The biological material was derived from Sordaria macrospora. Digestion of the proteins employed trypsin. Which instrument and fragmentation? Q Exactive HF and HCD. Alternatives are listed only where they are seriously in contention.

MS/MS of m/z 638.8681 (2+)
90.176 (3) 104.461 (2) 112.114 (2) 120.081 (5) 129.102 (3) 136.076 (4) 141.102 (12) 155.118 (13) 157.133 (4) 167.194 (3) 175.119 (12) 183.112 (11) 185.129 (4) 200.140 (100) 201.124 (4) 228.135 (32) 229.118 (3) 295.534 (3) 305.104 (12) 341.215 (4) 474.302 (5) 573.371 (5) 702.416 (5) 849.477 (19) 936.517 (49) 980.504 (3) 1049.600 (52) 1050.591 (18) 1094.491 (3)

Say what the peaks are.
120.081 → immonium F
175.119 → y1
183.112 → int IS-H2O
200.140 → a2
201.124 → int IS
228.135 → b2
229.118 → int EV
341.215 → b3
474.302 → y4
573.371 → y5
702.416 → y6
849.477 → y7
936.517 → y8
1049.600 → y9

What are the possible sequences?
* NIISFEVSLVR, probability 0.99

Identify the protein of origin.
DNA-directed RNA polymerase subunit beta (SMACR_08679, A0A8S8ZMF5), residues 647 to 657 (other genes whose proteins hold it: 2).

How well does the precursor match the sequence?
The theoretical value, m/z 638.8666, yields a relative error of +2.3 ppm.

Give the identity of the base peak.
m/z 200.140 is due to a2, that is, the first 2 residues (NI), charge 1+, minus CO.